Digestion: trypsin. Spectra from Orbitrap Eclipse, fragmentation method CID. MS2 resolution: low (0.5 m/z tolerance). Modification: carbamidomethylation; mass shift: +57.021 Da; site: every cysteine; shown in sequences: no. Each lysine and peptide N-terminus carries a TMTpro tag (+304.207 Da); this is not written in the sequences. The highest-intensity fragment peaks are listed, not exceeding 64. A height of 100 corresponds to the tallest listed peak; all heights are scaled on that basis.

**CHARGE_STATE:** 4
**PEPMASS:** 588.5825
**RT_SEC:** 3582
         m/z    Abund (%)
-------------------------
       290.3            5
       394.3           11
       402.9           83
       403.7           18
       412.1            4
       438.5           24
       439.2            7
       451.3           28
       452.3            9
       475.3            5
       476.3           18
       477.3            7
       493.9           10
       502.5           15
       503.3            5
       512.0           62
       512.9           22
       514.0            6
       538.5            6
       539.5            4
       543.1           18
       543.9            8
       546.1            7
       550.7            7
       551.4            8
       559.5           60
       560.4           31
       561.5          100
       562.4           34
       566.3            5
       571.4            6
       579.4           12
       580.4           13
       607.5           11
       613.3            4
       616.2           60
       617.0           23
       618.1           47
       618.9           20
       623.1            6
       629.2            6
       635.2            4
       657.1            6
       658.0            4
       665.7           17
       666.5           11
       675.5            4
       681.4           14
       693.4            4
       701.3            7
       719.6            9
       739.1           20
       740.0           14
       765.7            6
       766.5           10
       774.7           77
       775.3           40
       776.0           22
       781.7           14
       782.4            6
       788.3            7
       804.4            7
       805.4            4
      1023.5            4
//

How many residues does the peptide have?
16 amino acid residues.

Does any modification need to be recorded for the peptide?
Negative.

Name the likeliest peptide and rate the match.
LSSTEEAVLNQAPQQK 99%

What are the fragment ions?
ion	m/z
b8²⁺	561.5
y4²⁺	402.9
b12²⁺	774.7
b7²⁺	512.0
y8²⁺	616.2
y7²⁺	559.5
b9²⁺	618.1
y1	451.3
y5²⁺	438.5
b11²⁺	739.1
y9²⁺	665.7
y6²⁺	502.5
y2	579.4
y1 isotope	452.3
y2²⁺	290.3
b4	693.4

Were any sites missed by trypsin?
No missed cleavages.

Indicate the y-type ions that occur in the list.
y1, y2, y4, y5, y6, y7, y8 and y9.

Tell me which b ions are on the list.
b4, b7, b8, b9, b11 and b12.

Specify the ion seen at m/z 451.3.
The signal at m/z 451.3 corresponds to y1, namely the last residue (K), charge 1+.